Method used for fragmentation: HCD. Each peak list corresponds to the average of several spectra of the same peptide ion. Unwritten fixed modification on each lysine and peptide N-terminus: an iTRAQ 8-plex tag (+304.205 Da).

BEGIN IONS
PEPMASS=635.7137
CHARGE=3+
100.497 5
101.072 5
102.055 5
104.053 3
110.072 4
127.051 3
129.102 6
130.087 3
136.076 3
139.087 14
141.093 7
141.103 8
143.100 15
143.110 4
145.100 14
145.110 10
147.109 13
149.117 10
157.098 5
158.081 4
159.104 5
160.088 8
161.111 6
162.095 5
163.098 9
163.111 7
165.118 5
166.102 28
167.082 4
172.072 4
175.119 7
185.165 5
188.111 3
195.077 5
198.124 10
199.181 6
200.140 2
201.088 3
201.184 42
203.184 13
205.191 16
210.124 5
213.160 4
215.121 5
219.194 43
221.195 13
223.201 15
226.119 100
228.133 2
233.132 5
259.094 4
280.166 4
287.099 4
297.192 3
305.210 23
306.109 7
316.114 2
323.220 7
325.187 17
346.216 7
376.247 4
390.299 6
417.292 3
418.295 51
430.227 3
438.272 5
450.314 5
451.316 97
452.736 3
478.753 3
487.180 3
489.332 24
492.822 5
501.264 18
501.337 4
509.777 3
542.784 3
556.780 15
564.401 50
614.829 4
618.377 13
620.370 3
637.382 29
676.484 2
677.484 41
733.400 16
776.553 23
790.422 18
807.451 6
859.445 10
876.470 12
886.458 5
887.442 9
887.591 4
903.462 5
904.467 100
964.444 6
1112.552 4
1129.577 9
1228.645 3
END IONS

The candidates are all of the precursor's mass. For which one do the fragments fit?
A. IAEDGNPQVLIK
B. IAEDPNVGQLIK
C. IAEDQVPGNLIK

A, peptide IAEDGNPQVLIK. Compare the matched b and y ions: 13 for A, 8 for B and 8 for C.

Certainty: high, 99%
Annotated peaks:
| m/z | ion |
|---|---|
| 451.32 | y1 |
| 564.40 | y2 |
| 677.48 | y3 |
| 776.55 | y4 |
| 501.34 | y6++ |
| 418.30 | b1 |
| 489.33 | b2 |
| 618.38 | b3 |
| 733.40 | b4 |
| 790.42 | b5 |
| 904.47 | b6 |
| 1129.58 | b8 |
| 1228.65 | b9 |
| 887.59 | y5-NH3 |
| 492.82 | y6-NH3++ |
| 886.46 | b6-H2O |
| 887.44 | b6-NH3 |
| 1112.55 | b8-NH3 |
| 390.30 | a1 |
| 876.47 | a6 |
| 287.10 | DGN internal |
| 316.11 | AED internal |
| 325.19 | PQV internal |
| 438.27 | PQVL internal |
| 101.07 | Imm-Q |
| 102.06 | Imm-E |
| 305.21 | whole tag |